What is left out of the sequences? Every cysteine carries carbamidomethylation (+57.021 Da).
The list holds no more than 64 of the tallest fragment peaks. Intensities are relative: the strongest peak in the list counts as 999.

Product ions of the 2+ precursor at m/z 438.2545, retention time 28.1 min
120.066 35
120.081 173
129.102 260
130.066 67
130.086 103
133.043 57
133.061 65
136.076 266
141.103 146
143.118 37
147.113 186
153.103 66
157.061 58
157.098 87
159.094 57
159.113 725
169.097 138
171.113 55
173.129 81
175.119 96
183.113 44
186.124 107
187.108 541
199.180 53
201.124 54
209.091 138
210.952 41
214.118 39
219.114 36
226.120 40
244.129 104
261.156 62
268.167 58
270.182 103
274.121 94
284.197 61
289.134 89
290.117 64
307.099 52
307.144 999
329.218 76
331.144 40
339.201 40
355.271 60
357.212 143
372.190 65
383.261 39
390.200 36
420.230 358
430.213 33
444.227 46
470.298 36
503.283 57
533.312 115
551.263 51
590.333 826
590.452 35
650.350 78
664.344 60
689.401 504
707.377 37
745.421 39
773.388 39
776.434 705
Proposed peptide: VSVGLICK (confidence 0.99)
Calculated monoisotopic mass: 874.4946 Da
Explained intensity: 72%
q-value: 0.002
Protein match: Mucin-2 (MUC2, Q02817)
Protein's organism: Homo sapiens
What each peak is: 147.11 y1, 307.14 y2, 420.23 y3, 533.31 y4, 590.33 y5, 689.40 y6, 776.43 y7, 187.11 b2, 129.10 y1-H2O, 130.09 y1-NH3, 289.13 y2-H2O, 290.12 y2-NH3, 169.10 b2-H2O, 268.17 b3-H2O, 159.11 a2, 143.12 internal GL-CO, 157.10 internal VG, 171.11 internal GL, 226.12 internal SVG-H2O, 244.13 internal SVG, 270.18 internal VGL, 274.12 internal IC, 284.20 internal GLI, 357.21 internal SVGL, 444.23 internal GLIC, 133.04 imm(C(cam))

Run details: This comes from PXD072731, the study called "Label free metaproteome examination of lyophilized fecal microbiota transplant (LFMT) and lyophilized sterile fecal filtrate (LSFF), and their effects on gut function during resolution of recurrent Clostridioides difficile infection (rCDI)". Source species: Homo sapiens. enzyme=trypsin. Instrument: Orbitrap Exploris 480, HCD.